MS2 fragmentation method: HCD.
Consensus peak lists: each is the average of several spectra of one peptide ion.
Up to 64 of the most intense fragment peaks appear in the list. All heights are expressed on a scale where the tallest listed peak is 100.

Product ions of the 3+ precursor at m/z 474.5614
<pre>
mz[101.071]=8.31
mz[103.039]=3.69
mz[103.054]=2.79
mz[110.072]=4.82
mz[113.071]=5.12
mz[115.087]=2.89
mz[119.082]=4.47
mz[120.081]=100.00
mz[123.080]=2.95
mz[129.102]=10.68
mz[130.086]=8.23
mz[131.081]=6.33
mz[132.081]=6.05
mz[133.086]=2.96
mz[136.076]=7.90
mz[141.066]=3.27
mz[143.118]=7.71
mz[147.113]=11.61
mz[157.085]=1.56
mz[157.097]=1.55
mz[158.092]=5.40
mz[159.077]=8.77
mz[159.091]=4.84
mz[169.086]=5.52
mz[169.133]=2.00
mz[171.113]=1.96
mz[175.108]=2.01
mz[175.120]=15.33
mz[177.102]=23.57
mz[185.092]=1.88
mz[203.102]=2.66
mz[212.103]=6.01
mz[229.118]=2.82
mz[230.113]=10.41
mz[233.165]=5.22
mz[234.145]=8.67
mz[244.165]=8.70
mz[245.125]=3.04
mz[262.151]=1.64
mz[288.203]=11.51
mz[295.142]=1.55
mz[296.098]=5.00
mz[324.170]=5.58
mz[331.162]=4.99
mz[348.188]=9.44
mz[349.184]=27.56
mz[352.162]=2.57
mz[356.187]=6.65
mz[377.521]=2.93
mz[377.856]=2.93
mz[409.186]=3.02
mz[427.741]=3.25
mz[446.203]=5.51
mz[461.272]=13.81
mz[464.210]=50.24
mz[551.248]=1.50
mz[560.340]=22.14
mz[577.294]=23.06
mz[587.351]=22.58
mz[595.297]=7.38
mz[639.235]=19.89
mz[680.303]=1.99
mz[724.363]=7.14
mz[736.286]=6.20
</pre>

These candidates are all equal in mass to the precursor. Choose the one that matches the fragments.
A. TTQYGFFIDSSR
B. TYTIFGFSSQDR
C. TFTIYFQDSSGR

Selected: A, TTQYGFFIDSSR. A count of matched b and y ions gives 9 for A, 1 for B and 1 for C.

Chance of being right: 0.99
Identified fragments: 175.12 y1 +R | 262.15 y2 +S | 349.18 y3 +S | 464.21 y4 +D | 577.29 y5 +I | 724.36 y6 +F | 203.10 b2 +TT | 331.16 b3 +Q | 551.25 b5 +YG | 158.09 y1-NH3 | 245.13 y2-NH3 | 446.20 y4-H2O | 185.09 b2-H2O | 680.30 b6-H2O | 175.11 a2 | 212.10 int(TQ-H2O) | 229.12 int(ID) | 230.11 int(TQ) | 295.14 int(FF) | 352.16 int(GFF) | 101.07 Q immonium | 120.08 F immonium | 136.08 Y immonium